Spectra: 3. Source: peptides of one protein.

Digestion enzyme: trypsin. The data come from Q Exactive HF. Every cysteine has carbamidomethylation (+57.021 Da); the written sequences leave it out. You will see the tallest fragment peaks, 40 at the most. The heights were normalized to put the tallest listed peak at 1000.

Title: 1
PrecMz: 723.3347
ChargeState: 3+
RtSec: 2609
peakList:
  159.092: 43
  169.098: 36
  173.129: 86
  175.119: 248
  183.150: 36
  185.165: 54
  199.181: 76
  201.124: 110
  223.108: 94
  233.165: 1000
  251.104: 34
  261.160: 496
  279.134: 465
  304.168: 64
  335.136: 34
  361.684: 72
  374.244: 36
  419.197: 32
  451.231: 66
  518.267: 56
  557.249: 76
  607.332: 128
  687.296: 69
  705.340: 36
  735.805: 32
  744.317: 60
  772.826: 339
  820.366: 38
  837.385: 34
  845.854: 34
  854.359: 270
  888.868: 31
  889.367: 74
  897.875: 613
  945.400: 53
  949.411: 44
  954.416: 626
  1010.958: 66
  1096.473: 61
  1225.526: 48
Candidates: {"FLLSYGNMEFEDDRFER": "99%"}
Peak assignments: 175.12 [y1]; 451.23 [y3]; 607.33 [y4]; 304.17 [y4 2+]; 361.68 [y5 2+]; 837.39 [y6]; 419.20 [y6 2+]; 557.25 [y8 2+]; 687.30 [y10 2+]; 744.32 [y11 2+]; 772.83 [y12 2+]; 854.36 [y13 2+]; 897.88 [y14 2+]; 954.42 [y15 2+]; 1010.96 [y16 2+]; 261.16 [b2]; 374.24 [b3]; 820.37 [y6-NH3]; 949.41 [y7-NH3]; 1096.47 [y8-NH3]; 735.81 [y11-NH3 2+]; 888.87 [y14-H2O 2+]; 889.37 [y14-NH3 2+]; 233.17 [a2]; 173.13 [internal-LS-CO]; 201.12 [internal-LS]; 223.11 [internal-SY-CO]; 251.10 [internal-SY]; 335.14 [internal-YGN]

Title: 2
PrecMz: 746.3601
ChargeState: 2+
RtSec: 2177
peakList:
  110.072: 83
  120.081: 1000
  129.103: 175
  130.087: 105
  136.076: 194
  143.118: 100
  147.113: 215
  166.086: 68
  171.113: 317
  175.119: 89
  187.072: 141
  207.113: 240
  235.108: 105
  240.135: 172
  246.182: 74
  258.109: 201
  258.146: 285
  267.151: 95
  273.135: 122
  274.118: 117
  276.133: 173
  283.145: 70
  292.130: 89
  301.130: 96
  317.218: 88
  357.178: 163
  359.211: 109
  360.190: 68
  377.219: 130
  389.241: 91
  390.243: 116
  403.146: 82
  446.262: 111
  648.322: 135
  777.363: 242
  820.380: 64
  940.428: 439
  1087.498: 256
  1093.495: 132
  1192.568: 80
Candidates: {"LGSFFYESDEAVK": "99%"}
Peak assignments: 147.11 [y1]; 246.18 [y2]; 317.22 [y3]; 446.26 [y4]; 648.32 [y6]; 777.36 [y7]; 940.43 [y8]; 1087.50 [y9]; 171.11 [b2]; 258.15 [b3]; 129.10 [y1-H2O]; 130.09 [y1-NH3]; 240.14 [b3-H2O]; 143.12 [a2]; 207.11 [internal-SF-CO]; 235.11 [internal-SF]; 274.12 [internal-GSF-H2O]; 292.13 [internal-GSF]; 403.15 [internal-SDEA]; 120.08 [imm(F)]; 136.08 [imm(Y)]

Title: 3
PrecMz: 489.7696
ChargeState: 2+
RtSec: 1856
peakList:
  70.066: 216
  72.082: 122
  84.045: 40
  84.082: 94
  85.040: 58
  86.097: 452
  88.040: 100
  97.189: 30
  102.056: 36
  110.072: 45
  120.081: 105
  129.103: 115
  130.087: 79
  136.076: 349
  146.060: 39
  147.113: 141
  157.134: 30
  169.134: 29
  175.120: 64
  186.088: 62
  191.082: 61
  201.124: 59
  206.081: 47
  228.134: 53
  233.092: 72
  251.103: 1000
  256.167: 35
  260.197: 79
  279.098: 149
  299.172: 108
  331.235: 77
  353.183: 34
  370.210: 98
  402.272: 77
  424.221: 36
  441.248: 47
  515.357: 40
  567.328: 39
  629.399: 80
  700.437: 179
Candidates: {"DYANLAALK": "99%"}
Peak assignments: 147.11 [y1]; 260.20 [y2]; 331.24 [y3]; 402.27 [y4]; 515.36 [y5]; 629.40 [y6]; 700.44 [y7]; 279.10 [b2]; 129.10 [y1-H2O]; 130.09 [y1-NH3]; 88.04 [a1]; 251.10 [a2]; 186.09 [internal-AN]; 228.13 [internal-NL]; 256.17 [internal-LAA]; 299.17 [internal-ANL]; 370.21 [internal-ANLA]; 84.08 [imm(K-NH3)]; 86.10 [imm(L/I)]; 136.08 [imm(Y)]

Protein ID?
glutathione transferase (GSTs9, V9Q315, Locusta migratoria).

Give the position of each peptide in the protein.
FLLSYGNMEFEDDRFER (21-37), LGSFFYESDEAVK (103-115), DYANLAALK (175-183).

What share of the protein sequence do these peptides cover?
Of the 204 residues in the protein, the peptides cover 39, or 19%.